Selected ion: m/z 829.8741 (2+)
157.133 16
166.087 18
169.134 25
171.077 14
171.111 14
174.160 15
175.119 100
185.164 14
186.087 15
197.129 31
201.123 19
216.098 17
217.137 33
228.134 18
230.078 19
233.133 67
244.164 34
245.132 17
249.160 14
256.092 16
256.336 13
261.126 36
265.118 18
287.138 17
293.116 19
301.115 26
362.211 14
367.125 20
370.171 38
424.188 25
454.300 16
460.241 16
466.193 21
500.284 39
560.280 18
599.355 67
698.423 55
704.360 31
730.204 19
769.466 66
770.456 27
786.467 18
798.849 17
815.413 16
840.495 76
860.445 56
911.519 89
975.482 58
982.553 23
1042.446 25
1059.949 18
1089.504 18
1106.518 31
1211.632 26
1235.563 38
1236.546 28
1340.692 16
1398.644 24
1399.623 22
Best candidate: M[Oxidation]LYEMDGVSEELAR [firm, 99%]
Mods: oxidation on M1; Molecular formula: C69H111N17O26S2; Calculated mass: 1657.7328 Da; Cleavages seen: 7 of 13; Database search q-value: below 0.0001; From protein: Large ribosomal subunit protein uL16 (rplP, Q1LI44); Precursor neutral mass: 1657.734 Da; Order not fixed by the main ion series: M1-L2, G7-V8, S9-A13
Matched peaks:
  175.119 y1
  197.129 b2-CH4SO
  233.133 a2
  261.126 b2
  424.188 b3
  704.360 y6
  860.445 y8
  975.482 y9
  1089.504 y10-NH3
  1106.518 y10
  1235.563 y11
  1398.644 y12

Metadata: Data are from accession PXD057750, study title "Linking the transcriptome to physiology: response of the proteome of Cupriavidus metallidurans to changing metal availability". Derived from Cupriavidus metallidurans CH34. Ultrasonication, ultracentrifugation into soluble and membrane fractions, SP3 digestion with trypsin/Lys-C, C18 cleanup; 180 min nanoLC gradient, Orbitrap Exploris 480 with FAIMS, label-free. The sample was digested using trypsin. MS instrument: Orbitrap Exploris 480 | fragmentation: HCD.